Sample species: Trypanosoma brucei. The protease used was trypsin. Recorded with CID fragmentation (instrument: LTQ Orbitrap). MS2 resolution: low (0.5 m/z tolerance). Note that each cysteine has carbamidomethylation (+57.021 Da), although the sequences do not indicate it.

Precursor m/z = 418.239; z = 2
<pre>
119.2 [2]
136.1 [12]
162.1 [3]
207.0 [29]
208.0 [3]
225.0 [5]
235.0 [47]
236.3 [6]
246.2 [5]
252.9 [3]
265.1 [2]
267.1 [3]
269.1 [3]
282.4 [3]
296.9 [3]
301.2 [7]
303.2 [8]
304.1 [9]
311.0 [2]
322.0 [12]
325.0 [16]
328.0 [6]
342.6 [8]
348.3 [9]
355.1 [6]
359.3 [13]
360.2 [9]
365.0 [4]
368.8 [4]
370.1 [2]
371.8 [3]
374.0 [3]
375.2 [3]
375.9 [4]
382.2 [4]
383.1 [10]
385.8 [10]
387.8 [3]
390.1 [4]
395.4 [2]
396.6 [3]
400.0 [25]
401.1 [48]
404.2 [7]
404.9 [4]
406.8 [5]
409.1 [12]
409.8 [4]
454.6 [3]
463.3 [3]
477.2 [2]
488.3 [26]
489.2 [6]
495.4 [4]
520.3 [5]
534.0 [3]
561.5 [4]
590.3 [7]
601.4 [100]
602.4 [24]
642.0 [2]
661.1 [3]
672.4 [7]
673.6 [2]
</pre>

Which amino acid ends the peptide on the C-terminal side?
Arginine [R].

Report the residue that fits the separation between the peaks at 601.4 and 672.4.
Spacing 71.0 -> alanine (A), residue mass 71.0.

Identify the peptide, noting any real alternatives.
YALELAR (99%)

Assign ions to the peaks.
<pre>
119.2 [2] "none"
136.1 [12] "none"
162.1 [3] "none"
207.0 [29] "a_2"
208.0 [3] "none"
225.0 [5] "none"
235.0 [47] "b_2"
236.3 [6] "none"
246.2 [5] "y_2"
252.9 [3] "none"
265.1 [2] "none"
267.1 [3] "none"
269.1 [3] "none"
282.4 [3] "none"
296.9 [3] "none"
301.2 [7] "none"
303.2 [8] "none"
304.1 [9] "none"
311.0 [2] "none"
322.0 [12] "none"
325.0 [16] "none"
328.0 [6] "none"
342.6 [8] "none"
348.3 [9] "b_3"
355.1 [6] "none"
359.3 [13] "y_3"
360.2 [9] "none"
365.0 [4] "none"
368.8 [4] "none"
370.1 [2] "none"
371.8 [3] "none"
374.0 [3] "none"
375.2 [3] "none"
375.9 [4] "none"
382.2 [4] "none"
383.1 [10] "none"
385.8 [10] "none"
387.8 [3] "none"
390.1 [4] "none"
395.4 [2] "none"
396.6 [3] "none"
400.0 [25] "none"
401.1 [48] "none"
404.2 [7] "none"
404.9 [4] "none"
406.8 [5] "none"
409.1 [12] "prec-18^2"
409.8 [4] "none"
454.6 [3] "none"
463.3 [3] "none"
477.2 [2] "b_4"
488.3 [26] "y_4"
489.2 [6] "y_4 M+1"
495.4 [4] "none"
520.3 [5] "none"
534.0 [3] "none"
561.5 [4] "none"
590.3 [7] "b_5"
601.4 [100] "y_5"
602.4 [24] "y_5 M+1"
642.0 [2] "none"
661.1 [3] "none"
672.4 [7] "y_6"
673.6 [2] "y_6 M+1"
</pre>

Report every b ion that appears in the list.
b2, b3, b4 and b5.